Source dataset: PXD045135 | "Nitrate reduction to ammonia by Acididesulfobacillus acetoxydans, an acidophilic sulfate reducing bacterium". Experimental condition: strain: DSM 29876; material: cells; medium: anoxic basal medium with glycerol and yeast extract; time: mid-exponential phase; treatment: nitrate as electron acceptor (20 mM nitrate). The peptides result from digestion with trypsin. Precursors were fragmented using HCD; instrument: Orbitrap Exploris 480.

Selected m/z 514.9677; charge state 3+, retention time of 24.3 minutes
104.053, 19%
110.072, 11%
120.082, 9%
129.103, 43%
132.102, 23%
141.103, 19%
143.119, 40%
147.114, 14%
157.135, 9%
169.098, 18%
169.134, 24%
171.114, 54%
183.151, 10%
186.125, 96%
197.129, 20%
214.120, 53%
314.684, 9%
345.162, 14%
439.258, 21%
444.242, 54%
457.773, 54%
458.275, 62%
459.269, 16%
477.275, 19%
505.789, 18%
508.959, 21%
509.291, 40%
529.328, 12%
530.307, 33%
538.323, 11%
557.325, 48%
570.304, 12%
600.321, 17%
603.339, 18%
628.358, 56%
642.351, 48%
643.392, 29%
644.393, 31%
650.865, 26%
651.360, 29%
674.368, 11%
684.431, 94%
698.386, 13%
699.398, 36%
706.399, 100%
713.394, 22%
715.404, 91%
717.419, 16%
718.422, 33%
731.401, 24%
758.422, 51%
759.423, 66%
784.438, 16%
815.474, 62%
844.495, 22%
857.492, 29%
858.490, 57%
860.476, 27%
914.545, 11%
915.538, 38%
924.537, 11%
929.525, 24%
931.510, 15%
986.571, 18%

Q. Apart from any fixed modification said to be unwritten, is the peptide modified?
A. No reportable modification.

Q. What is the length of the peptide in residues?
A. Number of residues: 14.

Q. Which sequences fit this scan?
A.
* RVGMIAAIERGEKI: very high

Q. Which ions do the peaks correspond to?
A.
y1 132.102
y6 731.401
y7 844.495
y8 915.538
y8(2+) 458.275
y9 986.571
b4 444.242
b5 557.325
b6 628.358
b6(2+) 314.684
b7 699.398
b12(2+) 642.351
b13(2+) 706.399
y6-18 713.394
a5 529.328
prec-18(3+) 508.959
prec-17(3+) 509.291
Imm-M 104.053
Further peaks fit a co-eluting peptide: VAVDLANLGR, 2+, precursor 514.30. Ions: b2 171.114, y4 459.269, y5 530.307, y6 643.392, y7 758.422, y8 857.492